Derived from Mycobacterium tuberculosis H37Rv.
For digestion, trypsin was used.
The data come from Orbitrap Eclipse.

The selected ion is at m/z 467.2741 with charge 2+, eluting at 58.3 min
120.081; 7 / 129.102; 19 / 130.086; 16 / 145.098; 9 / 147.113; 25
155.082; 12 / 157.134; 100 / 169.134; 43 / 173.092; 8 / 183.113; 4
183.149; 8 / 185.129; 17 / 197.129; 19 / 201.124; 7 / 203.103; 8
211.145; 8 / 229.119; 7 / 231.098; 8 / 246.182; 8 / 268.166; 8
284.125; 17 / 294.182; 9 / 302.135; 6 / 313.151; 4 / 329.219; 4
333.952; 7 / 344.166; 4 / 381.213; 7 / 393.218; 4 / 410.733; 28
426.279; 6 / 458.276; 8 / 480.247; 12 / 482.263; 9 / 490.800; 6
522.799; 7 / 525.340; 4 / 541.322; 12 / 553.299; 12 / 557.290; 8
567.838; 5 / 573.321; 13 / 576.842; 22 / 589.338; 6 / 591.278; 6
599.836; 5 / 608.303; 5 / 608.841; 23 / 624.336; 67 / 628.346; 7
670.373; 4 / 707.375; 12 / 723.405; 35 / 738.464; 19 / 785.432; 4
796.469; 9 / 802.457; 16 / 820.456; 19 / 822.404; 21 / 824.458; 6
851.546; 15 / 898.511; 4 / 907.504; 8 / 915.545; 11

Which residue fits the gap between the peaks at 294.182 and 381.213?
Taking the difference yields 87.031, in agreement with serine (S), residue mass 87.032.

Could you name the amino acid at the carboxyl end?
It is lysine (K).

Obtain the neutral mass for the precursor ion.
M = (m/z − 1.00728) × 2 = 932.534 Da.

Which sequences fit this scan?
{"IPVAATSFK": "99%"}

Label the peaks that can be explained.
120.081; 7 imm F / 129.102; 19 y1-H2O / 130.086; 16 y1-NH3 / 145.098; 9 n/a / 147.113; 25 y1
155.082; 12 n/a / 157.134; 100 n/a / 169.134; 43 n/a / 173.092; 8 n/a / 183.113; 4 n/a
183.149; 8 a2 / 185.129; 17 n/a / 197.129; 19 n/a / 201.124; 7 n/a / 203.103; 8 n/a
211.145; 8 b2 / 229.119; 7 n/a / 231.098; 8 n/a / 246.182; 8 n/a / 268.166; 8 PVA internal
284.125; 17 n/a / 294.182; 9 y2 / 302.135; 6 n/a / 313.151; 4 n/a / 329.219; 4 n/a
333.952; 7 n/a / 344.166; 4 n/a / 381.213; 7 y3 / 393.218; 4 n/a / 410.733; 28 y8²⁺
426.279; 6 n/a / 458.276; 8 n/a / 480.247; 12 n/a / 482.263; 9 y4 / 490.800; 6 n/a
522.799; 7 n/a / 525.340; 4 n/a / 541.322; 12 n/a / 553.299; 12 y5 / 557.290; 8 n/a
567.838; 5 n/a / 573.321; 13 n/a / 576.842; 22 n/a / 589.338; 6 n/a / 591.278; 6 n/a
599.836; 5 n/a / 608.303; 5 n/a / 608.841; 23 n/a / 624.336; 67 y6 / 628.346; 7 n/a
670.373; 4 n/a / 707.375; 12 n/a / 723.405; 35 y7 / 738.464; 19 n/a / 785.432; 4 n/a
796.469; 9 n/a / 802.457; 16 n/a / 820.456; 19 y8 / 822.404; 21 n/a / 824.458; 6 n/a
851.546; 15 n/a / 898.511; 4 n/a / 907.504; 8 n/a / 915.545; 11 n/a
Further peaks fit a co-eluting peptide: AIATEIGRPVM(+15.99)VK, 3+, precursor 467.60. Ions: b2 185.129, y2 246.182, y3 393.218, y5 589.338, y7 802.457, y8 915.545